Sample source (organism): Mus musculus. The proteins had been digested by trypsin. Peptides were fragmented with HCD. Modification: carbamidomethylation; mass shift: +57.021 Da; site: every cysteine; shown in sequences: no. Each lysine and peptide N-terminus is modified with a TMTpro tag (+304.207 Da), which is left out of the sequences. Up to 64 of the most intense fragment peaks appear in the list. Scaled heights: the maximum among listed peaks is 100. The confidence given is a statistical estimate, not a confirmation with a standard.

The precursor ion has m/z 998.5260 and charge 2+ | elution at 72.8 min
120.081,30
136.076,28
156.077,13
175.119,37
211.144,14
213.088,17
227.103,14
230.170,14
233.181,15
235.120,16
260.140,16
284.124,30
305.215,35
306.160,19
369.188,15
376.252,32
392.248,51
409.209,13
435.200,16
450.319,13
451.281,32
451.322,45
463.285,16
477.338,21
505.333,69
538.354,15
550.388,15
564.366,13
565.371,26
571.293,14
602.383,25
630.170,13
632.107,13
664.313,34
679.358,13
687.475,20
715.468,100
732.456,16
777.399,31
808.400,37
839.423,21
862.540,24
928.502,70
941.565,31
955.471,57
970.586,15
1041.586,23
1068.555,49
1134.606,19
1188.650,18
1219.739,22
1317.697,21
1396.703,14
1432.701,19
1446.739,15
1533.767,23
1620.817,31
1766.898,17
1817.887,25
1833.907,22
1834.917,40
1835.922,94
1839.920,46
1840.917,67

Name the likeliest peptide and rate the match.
{"ASSEEFIPIFANNPR": "99%"}

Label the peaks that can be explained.
120.081 Imm-F | 175.119 y1 | 305.215 whole tag | 369.188 y3-NH3 | 376.252 b1 | 463.285 b2 | 571.293 y5 | 679.358 b4 | 808.400 b5 | 928.502 y8 | 955.471 b6 | 1041.586 y9 | 1068.555 b7 | 1188.650 y10 | 1317.697 y11 | 1446.739 y12 | 1533.767 y13 | 1620.817 y14

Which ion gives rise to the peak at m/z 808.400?
m/z 808.400: b5, the first 5 residues (ASSEE), charge 1+.

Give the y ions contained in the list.
y1, y5, y8, y9, y10, y11, y12, y13 and y14.

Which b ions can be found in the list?
b1, b2, b4, b5, b6 and b7.

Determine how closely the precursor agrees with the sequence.
theoretical_mz=998.5266; error=-0.6 ppm.